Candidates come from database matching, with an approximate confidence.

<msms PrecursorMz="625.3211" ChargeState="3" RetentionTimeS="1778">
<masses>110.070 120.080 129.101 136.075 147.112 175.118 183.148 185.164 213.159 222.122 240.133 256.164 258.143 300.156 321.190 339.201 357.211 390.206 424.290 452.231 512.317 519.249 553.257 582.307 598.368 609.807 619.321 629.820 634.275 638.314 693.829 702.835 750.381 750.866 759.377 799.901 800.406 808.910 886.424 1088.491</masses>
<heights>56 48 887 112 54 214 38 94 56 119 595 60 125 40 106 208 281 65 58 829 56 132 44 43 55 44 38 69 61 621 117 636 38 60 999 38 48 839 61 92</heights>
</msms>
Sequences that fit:
- EKVIEGISDLRDETNR (99%)
Chemical formula: C77H132N24O30 | Monoisotopic mass: 1872.9541 Da | Share of listed intensity explained: 78% | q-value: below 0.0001 | Order taken from the database: E1-K2, S8-D9, L10-R11, T14-N15
Marked peaks: y1 175.118, y3 390.206, y4 519.249, y5 634.275, y7^2+ 452.231, y9^2+ 553.257, y10^2+ 609.807, y11^2+ 638.314, y12^2+ 702.835, y13^2+ 759.377, y14^2+ 808.910, b2 258.143, b3 357.211, y7-NH3 886.424, y9-NH3 1088.491, y12-H2O^2+ 693.829, y13-NH3^2+ 750.866, y14-H2O^2+ 799.901, b2-H2O 240.133, b3-H2O 339.201, b5-NH3 582.307, prec-H2O^3+ 619.321, internal VI-CO 185.164, internal VI 213.159, internal IEG 300.156, y14-H2O^2+ isotope 800.406

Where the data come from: Proteins were cut into peptides with trypsin. The peptide ions were fragmented by HCD; the mass spectrometer was Orbitrap Exploris 480.